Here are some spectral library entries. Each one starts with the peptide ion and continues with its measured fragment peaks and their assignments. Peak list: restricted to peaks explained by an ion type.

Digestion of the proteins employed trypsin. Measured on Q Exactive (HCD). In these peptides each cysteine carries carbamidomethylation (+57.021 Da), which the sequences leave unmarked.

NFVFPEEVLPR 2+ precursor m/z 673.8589
102.0550 5 E immonium
120.0804 56 F immonium
175.1180 23 y1
185.1637 26 VL-CO internal
213.1585 19 VL internal
219.1479 5 FV-CO internal
234.1224 60 a2
247.1425 8 FV internal
262.1171 61 b2
272.1693 8 y2
343.1733 7 b3-H2O
344.1583 8 b3-NH3
361.1849 74 b3
420.2319 20 y7++
493.7667 10 y8++
508.2506 4 b4
595.3588 9 y5-H2O
613.3654 7 y5
664.8478 16 p-H2O++
742.4038 5 y6
839.4576 100 y7
986.5248 83 y8
1085.5908 37 y9
Reliability: 99%

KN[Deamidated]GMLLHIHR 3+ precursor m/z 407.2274
86.0966 88 L/I immonium
104.0528 30 M immonium
110.0711 100 H immonium
145.0602 7 N[Deamidated]G-CO internal
158.0912 4 y1-NH3
161.0734 9 GM-CO internal
173.0553 3 N[Deamidated]G internal
175.1181 73 y1
189.0685 7 GM internal
223.1535 3 LH-CO internal
226.1171 9 b2-H2O
227.1013 3 b2-NH3
244.1276 37 b2
251.1497 8 LH internal
281.6622 46 y4++
295.1500 7 y2-NH3
302.1512 10 GML internal
304.0943 28 N[Deamidated]GM internal
312.1766 46 y2
338.2043 13 y5++
394.7469 19 y6++
401.5516 39 p-NH3+++
415.1629 4 b4-NH3
417.1783 16 N[Deamidated]GML internal
425.2594 71 y3
432.1879 3 b4
460.2617 10 y7++
488.7767 52 y8++
528.2455 8 b5-NH3
537.7787 12 y9-NH3++
545.2687 13 b5
546.2886 80 y9++
562.3173 87 y4
641.3234 10 b6-NH3
658.3581 16 b6
675.4008 39 y5
788.4854 22 y6
976.5471 3 y8
Reliability: 99%